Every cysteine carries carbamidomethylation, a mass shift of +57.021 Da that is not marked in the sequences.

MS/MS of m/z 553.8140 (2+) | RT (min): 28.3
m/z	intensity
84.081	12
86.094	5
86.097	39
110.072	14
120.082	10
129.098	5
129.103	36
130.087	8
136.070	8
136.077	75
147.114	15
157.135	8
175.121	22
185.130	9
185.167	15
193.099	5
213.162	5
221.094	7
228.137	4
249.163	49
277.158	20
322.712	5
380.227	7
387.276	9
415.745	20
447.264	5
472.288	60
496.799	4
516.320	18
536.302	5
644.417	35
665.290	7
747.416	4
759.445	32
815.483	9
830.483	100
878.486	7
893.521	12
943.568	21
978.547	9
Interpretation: FLSDKELVR (95%)
Modified residues: none
Theoretical neutral mass: 1105.6132 Da
Precursor error: +0.3 ppm
Bond coverage: 5 of 8
Protein match: Uncharacterized protein (CTM46_07640, A0A2D3LMN0)
Peak identities:
imm. K-NH3: 84.08
imm. L/I: 86.10
imm. F: 120.08
y1: 175.12
y5++: 322.71
y6++: 380.23
y3: 387.28
y4: 516.32
y5: 644.42
y6: 759.45

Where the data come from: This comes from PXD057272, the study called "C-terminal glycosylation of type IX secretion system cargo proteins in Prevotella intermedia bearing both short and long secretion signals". The origin of the sample is Prevotella intermedia ATCC 25611 = DSM 20706. Enzyme: trypsin. What were the spectra measured on? Orbitrap Fusion Lumos.